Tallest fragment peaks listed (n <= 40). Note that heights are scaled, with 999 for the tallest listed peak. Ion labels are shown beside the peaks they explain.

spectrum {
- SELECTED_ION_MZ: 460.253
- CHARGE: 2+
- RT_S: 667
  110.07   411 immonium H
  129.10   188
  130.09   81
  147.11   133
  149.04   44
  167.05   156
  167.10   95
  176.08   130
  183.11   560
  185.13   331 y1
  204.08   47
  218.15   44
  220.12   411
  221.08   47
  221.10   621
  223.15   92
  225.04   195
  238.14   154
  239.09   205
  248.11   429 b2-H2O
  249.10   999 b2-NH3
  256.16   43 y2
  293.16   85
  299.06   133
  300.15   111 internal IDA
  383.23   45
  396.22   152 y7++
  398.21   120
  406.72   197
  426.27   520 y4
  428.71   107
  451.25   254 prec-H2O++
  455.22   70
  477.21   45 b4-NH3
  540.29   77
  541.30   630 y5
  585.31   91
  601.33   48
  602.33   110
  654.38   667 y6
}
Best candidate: QHIDAVAR[+10.0083] (99%)
Theoretical neutral mass: 918.4911 Da
Explained intensity: 52%
Protein's organism: Homo sapiens
Observed mass: 918.491 Da
Order taken from the database: A5-V6

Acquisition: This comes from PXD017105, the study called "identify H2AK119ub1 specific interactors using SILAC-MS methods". The biological source of the sample is Homo sapiens. Recorded for this sample: strain: HEK293T; material: nuclear extract pull-down; extract: mononucleosome pull-down, in-gel digest; bait: H2AK119ub1 mononucleosome and unmodified H2A mononucleosome mixed. Proteins were subjected to digestion with trypsin. Precursors were fragmented using HCD; instrument: Q Exactive.